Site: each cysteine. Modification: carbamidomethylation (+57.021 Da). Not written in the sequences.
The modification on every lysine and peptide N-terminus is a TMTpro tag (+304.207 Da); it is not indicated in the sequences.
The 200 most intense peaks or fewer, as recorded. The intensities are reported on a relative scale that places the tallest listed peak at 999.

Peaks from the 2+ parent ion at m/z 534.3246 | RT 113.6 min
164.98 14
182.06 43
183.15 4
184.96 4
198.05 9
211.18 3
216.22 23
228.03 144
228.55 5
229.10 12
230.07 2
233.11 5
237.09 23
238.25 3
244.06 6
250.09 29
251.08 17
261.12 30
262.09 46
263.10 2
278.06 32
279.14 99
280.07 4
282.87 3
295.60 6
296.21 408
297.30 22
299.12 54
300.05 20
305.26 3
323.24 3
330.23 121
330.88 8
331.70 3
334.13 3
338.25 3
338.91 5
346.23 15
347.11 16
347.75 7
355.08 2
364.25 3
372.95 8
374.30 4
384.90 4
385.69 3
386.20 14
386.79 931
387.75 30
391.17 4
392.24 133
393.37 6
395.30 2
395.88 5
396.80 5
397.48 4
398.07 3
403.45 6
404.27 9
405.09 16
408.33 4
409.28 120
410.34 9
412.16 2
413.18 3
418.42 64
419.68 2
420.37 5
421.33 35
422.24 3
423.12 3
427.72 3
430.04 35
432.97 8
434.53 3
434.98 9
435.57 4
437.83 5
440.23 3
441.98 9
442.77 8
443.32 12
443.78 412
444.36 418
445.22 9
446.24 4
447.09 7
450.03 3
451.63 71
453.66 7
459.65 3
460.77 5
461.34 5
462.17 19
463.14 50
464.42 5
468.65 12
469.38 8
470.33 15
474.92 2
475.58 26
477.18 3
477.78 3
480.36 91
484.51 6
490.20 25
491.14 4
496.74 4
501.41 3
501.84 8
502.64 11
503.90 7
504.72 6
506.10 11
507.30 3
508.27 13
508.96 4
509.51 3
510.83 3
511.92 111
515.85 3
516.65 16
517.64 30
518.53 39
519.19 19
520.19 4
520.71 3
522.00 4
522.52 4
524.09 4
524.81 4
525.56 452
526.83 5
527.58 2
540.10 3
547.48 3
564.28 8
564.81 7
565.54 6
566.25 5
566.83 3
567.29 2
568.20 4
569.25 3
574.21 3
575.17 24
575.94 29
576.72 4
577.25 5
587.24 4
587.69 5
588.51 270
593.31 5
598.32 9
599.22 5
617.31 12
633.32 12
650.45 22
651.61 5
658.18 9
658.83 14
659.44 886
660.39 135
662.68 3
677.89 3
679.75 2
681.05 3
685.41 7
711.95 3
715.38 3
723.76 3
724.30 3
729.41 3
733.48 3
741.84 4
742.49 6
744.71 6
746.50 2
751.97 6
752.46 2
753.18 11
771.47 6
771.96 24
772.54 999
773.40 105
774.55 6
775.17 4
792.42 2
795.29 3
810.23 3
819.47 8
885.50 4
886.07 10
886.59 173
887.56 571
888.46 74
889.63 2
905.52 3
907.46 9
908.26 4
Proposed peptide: LGLALNY
Probability correct: 99%
Modified residues: only the fixed ones
Chemical formula: C44[13C]7H83N9[15N]2O13
Calculated monoisotopic mass: 1066.6347 Da
Matched intensity: 48%
From protein: 14-3-3 protein gamma (Ywhag, P61982)
Peptide ends: one end was not made by the enzyme
Peak identities: y(1) +Y 182.06, y(2) +N 296.21, y(3) +L 409.28, y(4) +A 480.36, y(6) +GL 650.45, b(1) +L 418.42, b(3) +GL 588.51, b(4) +A 659.44, b(5) +L 772.54, b(6) +N 886.59, y(2)-NH3 279.14, y(3)-NH3 392.24, precursor-H2O^2+ 525.56, y(3)-NH3 M+1 393.37, y(3) M+1 410.34, y(6) M+1 651.61, b(4) M+1 660.39, b(5) M+1 773.40

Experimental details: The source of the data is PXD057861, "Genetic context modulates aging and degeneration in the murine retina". Taxon: Mus musculus. Recorded for this sample: material: retina; mixed conditions: nine mouse strains at 4, 12 and 18 months, both sexes, plus pooled carrier channel. Digested with trypsin. Which instrument and fragmentation? Orbitrap Eclipse and CID. Fragment tolerance: 0.5 m/z.